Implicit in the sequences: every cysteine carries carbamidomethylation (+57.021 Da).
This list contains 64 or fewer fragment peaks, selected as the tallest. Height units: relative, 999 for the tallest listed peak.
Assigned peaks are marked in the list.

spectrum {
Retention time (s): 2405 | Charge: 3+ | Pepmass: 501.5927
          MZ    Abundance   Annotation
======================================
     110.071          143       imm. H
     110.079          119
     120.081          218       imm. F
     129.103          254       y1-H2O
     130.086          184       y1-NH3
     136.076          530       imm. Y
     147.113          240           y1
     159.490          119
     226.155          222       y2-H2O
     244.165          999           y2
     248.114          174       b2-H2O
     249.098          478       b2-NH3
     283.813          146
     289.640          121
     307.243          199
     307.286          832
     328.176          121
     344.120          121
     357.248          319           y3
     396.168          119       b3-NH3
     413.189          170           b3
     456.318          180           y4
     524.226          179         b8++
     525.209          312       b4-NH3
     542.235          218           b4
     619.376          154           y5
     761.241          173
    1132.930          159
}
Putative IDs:
  QHFEVNEYVLPK, 0.99
Mods: none
Precursor mass error: -0.2 ppm
Share of listed intensity explained: 71%
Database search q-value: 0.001

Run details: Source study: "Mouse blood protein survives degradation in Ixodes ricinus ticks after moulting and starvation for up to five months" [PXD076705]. The sample was obtained from Ixodes ricinus. Recorded for this sample: material: whole tick protein extract (pooled ticks). The proteins had been digested by trypsin. Setup: Q Exactive HF, HCD.